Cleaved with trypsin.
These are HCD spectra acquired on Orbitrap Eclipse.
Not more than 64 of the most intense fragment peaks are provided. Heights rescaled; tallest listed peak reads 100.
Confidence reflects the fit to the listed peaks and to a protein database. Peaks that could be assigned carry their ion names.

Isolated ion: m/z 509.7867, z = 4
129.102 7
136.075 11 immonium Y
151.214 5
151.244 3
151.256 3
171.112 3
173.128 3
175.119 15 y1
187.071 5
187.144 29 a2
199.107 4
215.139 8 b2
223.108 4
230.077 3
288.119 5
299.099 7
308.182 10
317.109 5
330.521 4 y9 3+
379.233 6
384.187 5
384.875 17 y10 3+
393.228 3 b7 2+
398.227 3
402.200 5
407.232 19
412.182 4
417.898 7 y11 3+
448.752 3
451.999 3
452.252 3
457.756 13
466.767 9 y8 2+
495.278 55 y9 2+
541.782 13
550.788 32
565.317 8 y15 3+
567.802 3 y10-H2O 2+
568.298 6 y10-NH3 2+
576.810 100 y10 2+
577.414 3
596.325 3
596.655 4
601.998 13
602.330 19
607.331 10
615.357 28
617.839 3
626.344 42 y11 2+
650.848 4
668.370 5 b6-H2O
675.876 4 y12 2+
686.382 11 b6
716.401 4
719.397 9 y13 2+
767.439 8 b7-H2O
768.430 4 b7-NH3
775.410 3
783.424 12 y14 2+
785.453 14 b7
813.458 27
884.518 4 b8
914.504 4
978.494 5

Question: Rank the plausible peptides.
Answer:
1) TLQKQSVVYGGKSTIRDR, confident, 99%
Probable second peptide in the scan: GGDSIGETPTPGASKR/3 at m/z 510.59, with b3 230.08, b4 317.11, y6 615.36, y7 716.40, y8 813.46, y9 914.50